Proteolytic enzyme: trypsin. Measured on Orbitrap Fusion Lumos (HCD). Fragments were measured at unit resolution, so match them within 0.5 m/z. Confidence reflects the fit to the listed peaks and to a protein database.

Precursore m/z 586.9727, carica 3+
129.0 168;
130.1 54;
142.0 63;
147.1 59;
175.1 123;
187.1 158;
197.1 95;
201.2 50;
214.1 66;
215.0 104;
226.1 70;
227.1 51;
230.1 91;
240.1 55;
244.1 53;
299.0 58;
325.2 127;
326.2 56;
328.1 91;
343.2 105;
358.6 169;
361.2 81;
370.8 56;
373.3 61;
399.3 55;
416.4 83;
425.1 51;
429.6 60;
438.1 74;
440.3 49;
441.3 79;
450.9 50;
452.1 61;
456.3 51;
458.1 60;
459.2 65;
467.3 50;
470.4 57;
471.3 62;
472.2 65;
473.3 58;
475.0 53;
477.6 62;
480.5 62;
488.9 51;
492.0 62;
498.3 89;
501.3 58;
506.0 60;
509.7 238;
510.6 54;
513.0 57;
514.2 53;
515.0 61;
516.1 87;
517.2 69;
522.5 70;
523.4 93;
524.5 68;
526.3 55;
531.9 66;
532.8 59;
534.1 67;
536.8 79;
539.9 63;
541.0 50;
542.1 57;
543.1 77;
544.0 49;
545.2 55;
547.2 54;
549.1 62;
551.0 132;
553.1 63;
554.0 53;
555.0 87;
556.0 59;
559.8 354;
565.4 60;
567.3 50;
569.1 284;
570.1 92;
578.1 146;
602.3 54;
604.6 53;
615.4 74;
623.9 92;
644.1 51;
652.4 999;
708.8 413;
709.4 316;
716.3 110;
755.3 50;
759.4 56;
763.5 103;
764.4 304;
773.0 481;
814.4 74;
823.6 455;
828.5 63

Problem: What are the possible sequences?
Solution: ITQLGQSAEDLQGSRR
ID confidence: 99%

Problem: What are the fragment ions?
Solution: 175.1 y1+; 187.1 a2+; 197.1 b2-H2O+; 215.0 b2+; 325.2 b3-H2O+; 343.2 b3+; 416.4 y7++ or y11+++; 559.8 y10++; 623.9 y11++; 652.4 y12++; 708.8 y13++; 716.3 y6+; 773.0 y14++; 823.6 y15++

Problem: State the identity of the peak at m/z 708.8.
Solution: That peak, m/z 708.8, is y13++: the last 13 residues (LGQSAEDLQGSRR), charge 2+.

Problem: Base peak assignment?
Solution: At m/z 652.4 the ion is y12++, which denotes the last 12 residues (GQSAEDLQGSRR), charge 2+.

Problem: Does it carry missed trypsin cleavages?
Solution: 1 missed: after R15.